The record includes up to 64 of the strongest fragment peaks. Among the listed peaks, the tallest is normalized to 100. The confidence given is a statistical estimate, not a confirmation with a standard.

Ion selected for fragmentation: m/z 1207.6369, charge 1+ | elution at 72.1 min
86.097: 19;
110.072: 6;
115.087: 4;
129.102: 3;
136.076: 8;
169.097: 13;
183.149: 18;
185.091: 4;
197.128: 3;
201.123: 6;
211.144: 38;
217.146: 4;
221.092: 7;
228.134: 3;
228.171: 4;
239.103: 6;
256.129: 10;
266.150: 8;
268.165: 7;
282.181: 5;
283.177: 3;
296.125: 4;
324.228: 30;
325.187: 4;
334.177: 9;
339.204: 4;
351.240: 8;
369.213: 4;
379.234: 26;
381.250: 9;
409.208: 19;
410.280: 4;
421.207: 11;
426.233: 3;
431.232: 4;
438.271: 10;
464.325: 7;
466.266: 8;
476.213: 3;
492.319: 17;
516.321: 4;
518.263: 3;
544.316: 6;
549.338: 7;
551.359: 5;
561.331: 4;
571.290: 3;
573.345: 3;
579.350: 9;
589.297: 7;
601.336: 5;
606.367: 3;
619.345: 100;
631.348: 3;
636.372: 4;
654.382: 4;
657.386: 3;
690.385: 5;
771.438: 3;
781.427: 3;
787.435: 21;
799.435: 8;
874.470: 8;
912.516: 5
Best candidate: GYISPAPLLGGY (99%)
Intensity explained: 78%
Cleavages seen: 8 of 11
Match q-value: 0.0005
From protein: Uncharacterized protein (HERILL_LOCUS4712, A0A7R8YTF0)
Protein positions: 17-28
Protein's organism: Hermetia illucens
Residues whose order the peaks leave open: G1-Y2, P7-L8, G11-Y12
Annotation:
- y_6, 619.35
- int. PL, 211.14
- int. PLL, 324.23
- int. PAPL, 379.23
- y_8, 787.44
- y_4, 409.21
- imm. L/I, 86.10
- int. PL-CO, 183.15
- int. PAPLL, 492.32
- int. PA, 169.10
- b_4, 421.21
- int. PLLGG, 438.27
- int. SPA, 256.13
- b_3, 334.18
- int. PLLG, 381.25
- imm. Y, 136.08
- int. PAP, 266.15
- y_9, 874.47
- b_8, 799.44
- b_2, 221.09
- b_6, 589.30
- int. PAPLLG, 549.34
- y_2, 239.10
- int. IS, 201.12
- b_9, 912.52
- int. APL, 282.18
- y_7, 690.39
- y_3, 296.13
- int. ISPA, 369.21
- int. SP, 185.09
- b_6-H2O, 571.29
- a_8, 771.44
- b_5, 518.26
- int. LGG, 228.13
- b_8-H2O, 781.43

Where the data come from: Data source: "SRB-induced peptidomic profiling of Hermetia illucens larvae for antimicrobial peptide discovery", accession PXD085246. The sample material stems from Hermetia illucens. The workflow contained no protease digestion step. How were the spectra acquired? On Q Exactive HF-X, using HCD.